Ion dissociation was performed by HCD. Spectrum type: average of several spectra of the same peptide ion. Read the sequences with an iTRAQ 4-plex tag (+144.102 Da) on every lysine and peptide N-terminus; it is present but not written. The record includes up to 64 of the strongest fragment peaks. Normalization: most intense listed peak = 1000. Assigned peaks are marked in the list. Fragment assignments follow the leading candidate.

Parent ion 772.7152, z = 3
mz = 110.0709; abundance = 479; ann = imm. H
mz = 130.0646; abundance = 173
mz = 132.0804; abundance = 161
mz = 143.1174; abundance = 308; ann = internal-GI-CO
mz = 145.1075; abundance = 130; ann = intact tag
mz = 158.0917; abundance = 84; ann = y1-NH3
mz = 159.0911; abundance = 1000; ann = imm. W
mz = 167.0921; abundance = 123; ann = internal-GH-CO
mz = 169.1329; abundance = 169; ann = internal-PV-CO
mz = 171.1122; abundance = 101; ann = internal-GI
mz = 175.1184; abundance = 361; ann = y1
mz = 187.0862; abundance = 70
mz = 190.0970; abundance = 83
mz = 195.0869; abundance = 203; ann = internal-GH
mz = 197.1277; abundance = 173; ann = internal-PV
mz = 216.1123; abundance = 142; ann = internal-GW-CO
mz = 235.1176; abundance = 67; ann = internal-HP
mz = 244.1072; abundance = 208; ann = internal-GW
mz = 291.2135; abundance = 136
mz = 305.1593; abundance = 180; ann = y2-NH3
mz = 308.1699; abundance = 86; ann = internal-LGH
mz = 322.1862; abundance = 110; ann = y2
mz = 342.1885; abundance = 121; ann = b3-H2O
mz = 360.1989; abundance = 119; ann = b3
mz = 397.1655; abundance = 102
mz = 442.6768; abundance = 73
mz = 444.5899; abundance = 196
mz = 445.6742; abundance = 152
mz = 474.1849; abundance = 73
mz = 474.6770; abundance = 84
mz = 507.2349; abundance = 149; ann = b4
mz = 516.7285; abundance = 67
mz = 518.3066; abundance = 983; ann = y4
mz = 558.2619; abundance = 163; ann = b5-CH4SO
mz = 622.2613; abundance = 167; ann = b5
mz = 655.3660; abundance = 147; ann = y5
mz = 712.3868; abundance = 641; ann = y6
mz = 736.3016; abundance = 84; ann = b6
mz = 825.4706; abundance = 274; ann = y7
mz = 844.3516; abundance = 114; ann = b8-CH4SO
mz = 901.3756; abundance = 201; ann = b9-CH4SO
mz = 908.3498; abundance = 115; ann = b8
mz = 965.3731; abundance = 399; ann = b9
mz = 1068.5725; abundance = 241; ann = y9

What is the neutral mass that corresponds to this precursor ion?
First m/z − 1.00728, then × 3: 2315.124 Da.

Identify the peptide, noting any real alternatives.
AGSM[Oxidation]DNGDGIAVGWLGHPVFR
Confidence: 0.99
Not ruled out: none

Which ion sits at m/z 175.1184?
m/z 175.1184 is assigned as y1, that is, the last residue (R), charge 1+.

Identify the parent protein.
Photosystem II CP47 reaction center protein (psbB, P56777), residues 327 to 347.

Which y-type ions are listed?
y1, y2, y4, y5, y6, y7 and y9.